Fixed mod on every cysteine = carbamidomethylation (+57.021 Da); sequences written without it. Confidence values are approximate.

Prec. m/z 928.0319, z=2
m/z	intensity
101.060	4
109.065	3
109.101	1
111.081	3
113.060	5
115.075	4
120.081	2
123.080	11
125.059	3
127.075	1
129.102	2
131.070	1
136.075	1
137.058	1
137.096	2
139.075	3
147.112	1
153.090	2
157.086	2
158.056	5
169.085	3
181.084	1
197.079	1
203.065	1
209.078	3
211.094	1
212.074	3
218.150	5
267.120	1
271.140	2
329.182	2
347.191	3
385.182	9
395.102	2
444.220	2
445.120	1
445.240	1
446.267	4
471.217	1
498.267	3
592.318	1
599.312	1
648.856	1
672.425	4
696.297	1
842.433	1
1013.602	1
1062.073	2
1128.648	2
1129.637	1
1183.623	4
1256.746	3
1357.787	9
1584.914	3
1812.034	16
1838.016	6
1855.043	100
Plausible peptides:
1. [+43.0058]-NINITKDLLDLLVEAK	45%
2. [+43.0058]-NLNITKDLLDLLVEAK	45%
Explained peaks (best match):
101.060	4	unassigned
109.065	3	unassigned
109.101	1	unassigned
111.081	3	unassigned
113.060	5	unassigned
115.075	4	unassigned
120.081	2	unassigned
123.080	11	unassigned
125.059	3	unassigned
127.075	1	unassigned
129.102	2	y1-18
131.070	1	unassigned
136.075	1	unassigned
137.058	1	unassigned
137.096	2	unassigned
139.075	3	unassigned
147.112	1	y1
153.090	2	unassigned
157.086	2	unassigned
158.056	5	b1
169.085	3	unassigned
181.084	1	unassigned
197.079	1	unassigned
203.065	1	unassigned
209.078	3	unassigned
211.094	1	unassigned
212.074	3	unassigned
218.150	5	y2
267.120	1	unassigned
271.140	2	b2
329.182	2	y3-18
347.191	3	y3
385.182	9	b3
395.102	2	unassigned
444.220	2	unassigned
445.120	1	unassigned
445.240	1	unassigned
446.267	4	unassigned
471.217	1	unassigned
498.267	3	b4
592.318	1	b10^2+
599.312	1	b5
648.856	1	b11^2+
672.425	4	y6
696.297	1	unassigned
842.433	1	b7
1013.602	1	unassigned
1062.073	2	unassigned
1128.648	2	y10
1129.637	1	unassigned
1183.623	4	b10
1256.746	3	y11
1357.787	9	y12
1584.914	3	y14
1812.034	16	unassigned
1838.016	6	unassigned
1855.043	100	p

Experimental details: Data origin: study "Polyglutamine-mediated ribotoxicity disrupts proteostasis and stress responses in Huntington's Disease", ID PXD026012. Species in the dataset: Homo sapiens and Mus musculus. The sample: method: HCD, Orbitrap MS/MS peak list (MaxQuant). Enzymatic digestion was performed using trypsin. Where isotope peaks gave a fragment's charge, it was converted to its singly charged m/z.